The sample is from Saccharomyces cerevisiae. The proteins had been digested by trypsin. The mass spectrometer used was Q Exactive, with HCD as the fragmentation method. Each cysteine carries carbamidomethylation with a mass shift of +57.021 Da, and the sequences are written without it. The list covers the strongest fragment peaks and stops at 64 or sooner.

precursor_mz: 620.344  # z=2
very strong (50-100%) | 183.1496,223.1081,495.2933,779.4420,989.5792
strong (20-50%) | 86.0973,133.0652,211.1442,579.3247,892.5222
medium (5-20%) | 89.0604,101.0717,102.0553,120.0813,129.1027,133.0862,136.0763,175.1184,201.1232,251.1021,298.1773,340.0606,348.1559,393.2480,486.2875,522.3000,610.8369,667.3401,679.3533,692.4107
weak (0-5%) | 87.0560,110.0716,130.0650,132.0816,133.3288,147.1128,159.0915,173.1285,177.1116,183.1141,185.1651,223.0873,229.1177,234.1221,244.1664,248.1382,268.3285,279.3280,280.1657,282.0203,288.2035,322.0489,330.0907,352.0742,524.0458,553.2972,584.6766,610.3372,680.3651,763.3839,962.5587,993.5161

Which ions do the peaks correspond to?
175.1184 y1; 288.2035 y2; 522.3000 y4; 579.3247 y5; 692.4107 y6; 779.4420 y7; 892.5222 y8; 989.5792 y9; 495.2933 y9 2+; 251.1021 b2; 348.1559 b3; 486.2875 y9-H2O 2+; 223.1081 a2; 173.1285 internal-LS-CO; 183.1141 internal-LS-H2O; 183.1496 internal-PL-CO; 201.1232 internal-LS; 211.1442 internal-PL; 280.1657 internal-PLS-H2O; 298.1773 internal-PLS; 86.0973 L/I immonium; 120.0813 F immonium; 136.0763 Y immonium

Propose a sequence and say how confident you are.
SYPLSLGSFIR (0.99)

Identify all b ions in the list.
b2 and b3.